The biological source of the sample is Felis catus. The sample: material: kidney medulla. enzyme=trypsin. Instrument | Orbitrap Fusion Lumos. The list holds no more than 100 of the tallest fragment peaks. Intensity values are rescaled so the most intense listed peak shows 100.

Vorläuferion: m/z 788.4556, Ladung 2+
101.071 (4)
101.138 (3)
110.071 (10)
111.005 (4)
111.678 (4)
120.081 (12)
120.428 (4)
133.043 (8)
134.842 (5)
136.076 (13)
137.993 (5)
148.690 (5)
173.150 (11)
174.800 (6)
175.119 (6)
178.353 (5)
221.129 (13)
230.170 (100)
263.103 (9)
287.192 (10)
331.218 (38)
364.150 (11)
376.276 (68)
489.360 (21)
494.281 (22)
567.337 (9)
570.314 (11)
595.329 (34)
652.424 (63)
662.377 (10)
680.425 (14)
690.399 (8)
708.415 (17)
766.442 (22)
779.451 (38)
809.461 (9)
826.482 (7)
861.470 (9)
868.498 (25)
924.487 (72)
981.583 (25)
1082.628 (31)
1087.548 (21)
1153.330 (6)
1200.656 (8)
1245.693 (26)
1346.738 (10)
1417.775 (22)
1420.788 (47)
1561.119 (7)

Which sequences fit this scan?
[+229.1629]-TYTLTDYLK[+229.1629] - 99%

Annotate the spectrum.
230.170 is cleaved tag | 924.487 is b6 | 376.276 is y1 | 652.424 is y3 | 331.218 is b1 | 779.451 is parent-H2O++ | 595.329 is b3 | 1082.628 is y7 | 1245.693 is y8 | 868.498 is y5 | 981.583 is y6 | 494.281 is b2 | 1087.548 is b7 | 489.360 is y2 | 708.415 is b4 | 136.076 is immonium Y | 567.337 is a3 | 809.461 is b5 | 690.399 is b4-H2O

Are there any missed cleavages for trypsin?
Zero missed sites.

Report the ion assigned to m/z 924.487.
What appears at m/z 924.487 is b6, namely the first 6 residues (TYTLTD), charge 1+.

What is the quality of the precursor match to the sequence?
By calculation the m/z is 788.4554, which means an error of +0.3 ppm.